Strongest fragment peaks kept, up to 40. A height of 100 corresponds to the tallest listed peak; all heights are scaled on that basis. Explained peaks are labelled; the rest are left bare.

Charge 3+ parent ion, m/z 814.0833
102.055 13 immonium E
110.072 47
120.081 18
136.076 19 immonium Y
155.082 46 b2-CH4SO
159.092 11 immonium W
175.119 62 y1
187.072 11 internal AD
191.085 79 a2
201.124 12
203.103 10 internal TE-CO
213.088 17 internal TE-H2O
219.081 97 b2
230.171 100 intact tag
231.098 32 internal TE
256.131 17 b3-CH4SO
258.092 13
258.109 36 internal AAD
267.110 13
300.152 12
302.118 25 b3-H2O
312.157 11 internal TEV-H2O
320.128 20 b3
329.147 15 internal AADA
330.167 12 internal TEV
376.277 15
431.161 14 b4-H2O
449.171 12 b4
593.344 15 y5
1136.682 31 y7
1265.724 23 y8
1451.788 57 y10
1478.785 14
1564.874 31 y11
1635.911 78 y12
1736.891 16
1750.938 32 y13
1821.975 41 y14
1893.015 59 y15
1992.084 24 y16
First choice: M(+15.99)ATEVAADALGEEWK(+229.16)GYVVR
Confidence in the match: very strong
Alternative assignments: -
Modified residues: oxidation on M1 and a TMT 6/10/11-plex tag on K15
Theoretical neutral mass: 2439.2307 Da
Precursor error: -1.1 ppm
Bonds covered: 13 of 19
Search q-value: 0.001
Measured neutral mass: 2439.228 Da
Residues whose order the peaks leave open: M1-A2, G11-E12, W14-K15, G16-V19

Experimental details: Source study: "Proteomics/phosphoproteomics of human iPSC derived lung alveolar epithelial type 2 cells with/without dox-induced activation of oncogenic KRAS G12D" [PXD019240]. The sample was prepared from Homo sapiens. Sample conditions: strain: iPSC line with NKX2-1 GFP and SFTPC tdTomato reporters; material: iPSC-derived alveolar epithelial type 2 cells; genotype: doxycycline-inducible KRAS G12D in AAVS1; extract: whole proteome; tmt mix: doxycycline vs vehicle. The protease used was trypsin. The instrument in this experiment was Q Exactive HF-X. Multiply charged fragments may be listed at their singly charged m/z, since the data were charge-deconvoluted.